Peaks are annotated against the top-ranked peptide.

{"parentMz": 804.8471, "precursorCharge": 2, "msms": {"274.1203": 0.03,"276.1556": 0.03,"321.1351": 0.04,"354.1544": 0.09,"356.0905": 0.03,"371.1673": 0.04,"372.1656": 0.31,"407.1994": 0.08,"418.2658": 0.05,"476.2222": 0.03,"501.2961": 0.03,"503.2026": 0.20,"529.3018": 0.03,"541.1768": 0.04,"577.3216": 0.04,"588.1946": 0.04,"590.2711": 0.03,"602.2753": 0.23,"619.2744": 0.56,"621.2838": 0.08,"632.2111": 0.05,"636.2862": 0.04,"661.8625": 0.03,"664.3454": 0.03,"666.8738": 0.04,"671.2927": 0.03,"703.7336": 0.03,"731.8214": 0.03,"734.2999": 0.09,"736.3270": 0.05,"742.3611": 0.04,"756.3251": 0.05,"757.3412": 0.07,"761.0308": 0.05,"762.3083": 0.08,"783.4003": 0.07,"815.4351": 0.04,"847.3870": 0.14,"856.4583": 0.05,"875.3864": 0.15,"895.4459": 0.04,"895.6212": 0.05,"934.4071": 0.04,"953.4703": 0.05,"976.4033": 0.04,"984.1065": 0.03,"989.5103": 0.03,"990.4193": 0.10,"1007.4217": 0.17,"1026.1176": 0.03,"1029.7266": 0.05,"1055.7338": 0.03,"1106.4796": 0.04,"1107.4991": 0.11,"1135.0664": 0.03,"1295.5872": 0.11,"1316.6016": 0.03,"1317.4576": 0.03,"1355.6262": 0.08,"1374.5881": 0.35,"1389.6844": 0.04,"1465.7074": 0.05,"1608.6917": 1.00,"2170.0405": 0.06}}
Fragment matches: [(274.1203, "int(C[Carbamidomethyl]L)"), (276.1556, "y(2)"), (354.1544, "b(3)-H2O"), (372.1656, "b(3)"), (407.1994, "y(3)"), (503.2026, "b(4)"), (602.2753, "b(5)"), (619.2744, "y(5)"), (734.2999, "y(6)"), (762.3083, "b(6)"), (847.3870, "y(7)"), (875.3864, "b(7)"), (990.4193, "b(8)"), (1007.4217, "y(8)"), (1106.4796, "y(9)"), (1374.5881, "y(11)"), (1608.6917, "precursor")]
Matches: {"AYHMVC[Carbamidomethyl]LDPDMEK": 0.99}
PTMs: carbamidomethylation on C6
Molecular formula: C68H105N17O22S3
Calculated monoisotopic mass: 1607.6782 Da
Precursor mass error: +0.9 ppm
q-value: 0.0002
Protein: Chromodomain-helicase-DNA-binding protein 4 (CHD4, Q14839)
Position in protein: 391-403
Protein's organism: Homo sapiens
Observed mass: 1607.680 Da
Order not fixed by the main ion series: A1-Y2, P9-D10, E12-K13

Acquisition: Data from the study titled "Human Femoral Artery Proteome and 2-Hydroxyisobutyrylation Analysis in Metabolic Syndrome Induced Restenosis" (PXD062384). The sample is from Homo sapiens. Enzyme: trypsin. The instrument used was timsTOF Pro. Note that fragments of known charge are reported as if singly charged.